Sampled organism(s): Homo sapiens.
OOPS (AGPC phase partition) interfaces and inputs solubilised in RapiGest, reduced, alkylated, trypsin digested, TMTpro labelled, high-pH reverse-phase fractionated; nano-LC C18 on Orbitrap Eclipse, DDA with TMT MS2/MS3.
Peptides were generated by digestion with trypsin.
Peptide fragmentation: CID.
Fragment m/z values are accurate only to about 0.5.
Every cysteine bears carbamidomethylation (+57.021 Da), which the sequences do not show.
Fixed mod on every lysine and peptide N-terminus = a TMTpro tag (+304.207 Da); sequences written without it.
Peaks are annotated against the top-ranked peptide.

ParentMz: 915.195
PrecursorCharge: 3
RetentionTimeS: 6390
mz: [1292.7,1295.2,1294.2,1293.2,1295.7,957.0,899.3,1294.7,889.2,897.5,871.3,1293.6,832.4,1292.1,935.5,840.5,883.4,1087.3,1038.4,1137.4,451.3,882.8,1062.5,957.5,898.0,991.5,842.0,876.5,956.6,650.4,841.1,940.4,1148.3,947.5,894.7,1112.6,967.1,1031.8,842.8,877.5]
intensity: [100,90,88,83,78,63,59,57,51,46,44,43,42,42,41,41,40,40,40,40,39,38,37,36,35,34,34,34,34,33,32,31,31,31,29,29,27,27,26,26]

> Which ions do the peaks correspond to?
y(1)+ +K = 451.3 | y(4)+ +YFA = 832.4 | y(5)+ +D = 947.5 | y(6)+ +D = 1062.5 | y(11)++ = 991.5 | b(3)+ +ETD = 650.4 | b(5)+ +LL = 876.5 | b(9)++ = 842.0 | b(10)++ +D = 899.3 | b(11)++ +D = 957.0 | b(12)++ +Y = 1038.4

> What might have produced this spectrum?
ETDLLILFKDDYFAK
Estimated confidence: 99%

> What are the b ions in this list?
b3, b5, b9, b10, b11 and b12.

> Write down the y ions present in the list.
y1, y4, y5, y6 and y11.

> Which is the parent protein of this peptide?
Lupus La protein (SSB, P05455), residues 177 to 191.